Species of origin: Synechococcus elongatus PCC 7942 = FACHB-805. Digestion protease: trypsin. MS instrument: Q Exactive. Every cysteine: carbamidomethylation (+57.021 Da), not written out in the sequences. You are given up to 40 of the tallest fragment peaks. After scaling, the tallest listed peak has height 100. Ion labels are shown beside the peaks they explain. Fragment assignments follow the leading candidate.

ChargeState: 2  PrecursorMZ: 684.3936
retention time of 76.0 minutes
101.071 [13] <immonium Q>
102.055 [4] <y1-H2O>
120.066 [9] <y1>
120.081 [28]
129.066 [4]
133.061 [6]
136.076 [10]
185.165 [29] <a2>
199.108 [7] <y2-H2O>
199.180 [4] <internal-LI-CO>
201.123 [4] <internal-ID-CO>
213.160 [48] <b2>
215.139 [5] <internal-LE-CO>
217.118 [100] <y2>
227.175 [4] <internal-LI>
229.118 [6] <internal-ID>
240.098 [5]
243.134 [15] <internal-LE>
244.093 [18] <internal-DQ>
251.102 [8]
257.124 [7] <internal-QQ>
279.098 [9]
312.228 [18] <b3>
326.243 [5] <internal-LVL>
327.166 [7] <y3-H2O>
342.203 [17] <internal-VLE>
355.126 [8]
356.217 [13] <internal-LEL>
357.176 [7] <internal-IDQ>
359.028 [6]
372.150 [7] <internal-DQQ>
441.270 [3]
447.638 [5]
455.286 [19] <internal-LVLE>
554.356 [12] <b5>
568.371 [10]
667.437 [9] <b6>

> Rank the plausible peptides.
#1 VLVLELIDQQPT: confident

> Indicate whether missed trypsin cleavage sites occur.
Missed sites: 0.

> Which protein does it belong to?
protein O-GlcNAc transferase (Synpcc7942_0051, Q31S86), residues 166 to 177 (not unique: other genes encoding it, 1).

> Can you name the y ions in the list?
y1 and y2.

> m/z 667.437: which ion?
The peak at m/z 667.437 is assigned to b6, which represents the first 6 residues (VLVLEL), charge 1+.